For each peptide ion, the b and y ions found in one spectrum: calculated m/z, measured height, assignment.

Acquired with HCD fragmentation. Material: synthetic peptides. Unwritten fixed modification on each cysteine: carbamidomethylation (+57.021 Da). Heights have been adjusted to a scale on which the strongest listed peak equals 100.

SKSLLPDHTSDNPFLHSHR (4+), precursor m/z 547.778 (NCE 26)
175.119  10 = y1
216.134  34 = b2
268.638  10 = y4^2
303.166  3 = b3
399.210  14 = y3
439.740  7 = b8^2
447.241  10 = y7^2
483.232  10 = y12^3
504.262  14 = y8^2
529.334  7 = b5
536.269  28 = y4
553.926  48 = y14^3
591.293  7 = b11^2
591.620  24 = y15^3
605.292  14 = y10^2
629.315  10 = y16^3
648.315  41 = b12^2
649.353  24 = y5
655.815  21 = y11^2
658.326  100 = y17^3
724.345  3 = y12^2
741.414  7 = b7
770.376  7 = b14^2
830.385  41 = y14^2
886.927  7 = y15^2

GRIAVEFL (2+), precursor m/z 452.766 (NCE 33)
132.102  26 = y1
214.130  3 = b2
249.163  1 = b5^2
279.170  17 = y2
327.214  2 = b3
398.251  8 = b4
497.319  19 = b5
626.362  100 = b6
773.430  24 = b7

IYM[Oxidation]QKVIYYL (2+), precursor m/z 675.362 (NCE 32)
132.102  32 = y1
277.155  31 = b2
295.165  92 = y2
390.210  10 = b6^2
424.190  20 = b3
552.249  14 = b4
680.344  22 = b5
779.412  100 = b6
798.476  4 = y6
892.496  50 = b7
926.535  5 = y7
1055.559  40 = b8
1073.570  13 = y8

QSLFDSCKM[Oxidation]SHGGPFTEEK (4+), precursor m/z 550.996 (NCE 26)
147.113  6 = y1
216.098  3 = b2
276.155  18 = y2
375.687  6 = y6^2
476.250  3 = b4
506.246  12 = y4
537.569  41 = y14^3
575.912  68 = y15^3
618.272  3 = y11^2
624.935  100 = y16^3
662.629  32 = y17^3
682.319  3 = y12^2
691.640  21 = y18^3
750.367  6 = y6
805.851  6 = y14^2
807.388  3 = y7
863.364  9 = y15^2
864.410  9 = y8

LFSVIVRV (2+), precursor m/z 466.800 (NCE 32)
261.160  10 = b2
274.187  3 = y2
348.192  3 = b3
373.256  7 = y3
486.340  20 = y4
585.408  13 = y5
672.440  100 = y6
819.509  19 = y7